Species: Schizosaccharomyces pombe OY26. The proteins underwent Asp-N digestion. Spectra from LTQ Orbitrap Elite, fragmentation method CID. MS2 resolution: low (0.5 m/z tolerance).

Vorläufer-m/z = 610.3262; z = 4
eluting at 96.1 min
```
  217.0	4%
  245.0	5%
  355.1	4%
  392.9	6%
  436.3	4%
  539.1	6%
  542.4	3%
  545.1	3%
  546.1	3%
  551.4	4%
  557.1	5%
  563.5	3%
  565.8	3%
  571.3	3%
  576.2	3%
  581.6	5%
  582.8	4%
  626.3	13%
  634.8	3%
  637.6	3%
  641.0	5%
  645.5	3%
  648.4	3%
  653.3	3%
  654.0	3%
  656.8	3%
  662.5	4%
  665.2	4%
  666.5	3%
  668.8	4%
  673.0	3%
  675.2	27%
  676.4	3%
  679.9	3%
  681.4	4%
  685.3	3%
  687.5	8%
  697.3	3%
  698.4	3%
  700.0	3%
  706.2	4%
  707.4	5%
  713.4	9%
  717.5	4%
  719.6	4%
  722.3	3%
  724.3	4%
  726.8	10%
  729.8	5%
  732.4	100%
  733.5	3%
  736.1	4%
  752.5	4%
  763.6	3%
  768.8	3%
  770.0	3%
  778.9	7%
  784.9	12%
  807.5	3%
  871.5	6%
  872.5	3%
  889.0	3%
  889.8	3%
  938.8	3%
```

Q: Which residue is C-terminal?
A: K, lysine.

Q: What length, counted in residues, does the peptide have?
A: The peptide is 22 residues long.

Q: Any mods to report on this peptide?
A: The answer is no.

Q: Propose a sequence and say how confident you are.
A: DEGNFVYLRLNFVSPGQIGGKK (99%)

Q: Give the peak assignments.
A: 245.0 b2 | 626.3 y17(3+) | 662.5 b6 | 675.2 y18(3+) | 687.5 y7 | 713.4 y19(3+) | 726.8 b12-NH3(2+) or y20-NH3(3+) | 732.4 y20(3+) | 784.9 b13(2+) | 871.5 y9 | 872.5 y9+i

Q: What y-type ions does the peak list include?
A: y7, y9, y17, y18, y19 and y20.

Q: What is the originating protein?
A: FACT complex subunit spt16 (spt16, O94267), residues 572 to 593.